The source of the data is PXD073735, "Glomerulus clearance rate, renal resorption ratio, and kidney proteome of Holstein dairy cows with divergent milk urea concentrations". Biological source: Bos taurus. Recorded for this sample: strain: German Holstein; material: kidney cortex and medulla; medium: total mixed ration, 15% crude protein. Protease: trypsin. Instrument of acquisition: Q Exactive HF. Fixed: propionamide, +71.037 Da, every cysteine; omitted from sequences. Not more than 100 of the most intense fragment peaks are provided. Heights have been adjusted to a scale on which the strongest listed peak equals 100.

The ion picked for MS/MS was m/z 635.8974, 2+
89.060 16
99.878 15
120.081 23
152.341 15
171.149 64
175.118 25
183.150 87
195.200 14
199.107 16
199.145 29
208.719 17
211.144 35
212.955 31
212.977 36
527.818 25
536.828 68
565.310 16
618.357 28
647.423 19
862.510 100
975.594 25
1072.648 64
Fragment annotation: [(175.118, "y1 +R"), (647.423, "y5"), (862.510, "y7 +SQ"), (975.594, "y8 +L"), (1072.648, "y9 +P"), (536.828, "y9²⁺"), (199.145, "b2 +VV"), (527.818, "y9-H2O²⁺"), (171.149, "a2"), (183.150, "internal-PL-CO"), (211.144, "internal-PL"), (120.081, "imm. F")]
Best candidate: VVPLSQFVLLR (high, 99%)
Elemental formula: C61H103N15O14
Theoretical neutral mass: 1269.7809 Da
Error: -0.5 ppm
Bond coverage: 5 of 10
Protein: Dmx like 1 (DMXL1, A0A3Q1NC20)
Position in protein: 1190-1200
Organism: Bos taurus
Neutral mass: 1269.780 Da